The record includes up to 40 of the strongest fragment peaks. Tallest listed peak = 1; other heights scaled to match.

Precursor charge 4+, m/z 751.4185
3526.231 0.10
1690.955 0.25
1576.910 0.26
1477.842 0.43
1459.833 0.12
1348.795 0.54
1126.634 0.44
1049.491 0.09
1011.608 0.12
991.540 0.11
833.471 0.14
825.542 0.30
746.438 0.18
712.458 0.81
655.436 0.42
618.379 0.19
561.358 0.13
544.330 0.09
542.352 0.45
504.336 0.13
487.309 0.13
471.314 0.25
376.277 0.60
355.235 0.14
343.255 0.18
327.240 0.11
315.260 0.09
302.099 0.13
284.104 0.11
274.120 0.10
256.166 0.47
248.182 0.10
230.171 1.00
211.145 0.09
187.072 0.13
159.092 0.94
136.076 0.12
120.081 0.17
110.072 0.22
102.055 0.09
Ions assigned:
imm. E	102.055
imm. W	159.092
int. GE	187.072
intact tag	230.171
int. GED	302.099
a1	315.260
b1	343.255
int. ALGL	355.235
y1	376.277
b2	471.314
y2-NH3	487.309
y2	504.336
b3	542.352
y3-NH3	544.330
y3	561.358
y4	618.379
b4	655.436
b5	712.458
y6	746.438
b6	825.542
y7	833.471
y9	991.540
b8	1011.608
b9	1126.634
y10	1348.795
y11-H2O	1459.833
y11	1477.842
y12	1576.910
y13	1690.955
Shortlist:
1. (tmt)-IQALGLGEDWNVEK(tmt)GTSAGGGQK(tmt) [firm, 99%]
PTMs: a TMT 6/10/11-plex tag on the N-terminus, a TMT 6/10/11-plex tag on K14 and a TMT 6/10/11-plex tag on K23 | Theoretical neutral mass: 3001.6441 Da | Mass error: +0.3 ppm | Explained intensity: 84% | Bond coverage: 19 of 22 | Species: Homo sapiens

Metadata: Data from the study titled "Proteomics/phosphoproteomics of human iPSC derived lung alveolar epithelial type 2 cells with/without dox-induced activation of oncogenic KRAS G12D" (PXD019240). Species sampled: Homo sapiens. The sample: strain: iPSC line with NKX2-1 GFP and SFTPC tdTomato reporters; material: iPSC-derived alveolar epithelial type 2 cells; genotype: doxycycline-inducible KRAS G12D in AAVS1; extract: whole proteome; tmt mix: doxycycline vs vehicle. The protease used was trypsin. Acquired on Q Exactive HF-X. Multiply charged fragments may be listed at their singly charged m/z, since the data were charge-deconvoluted.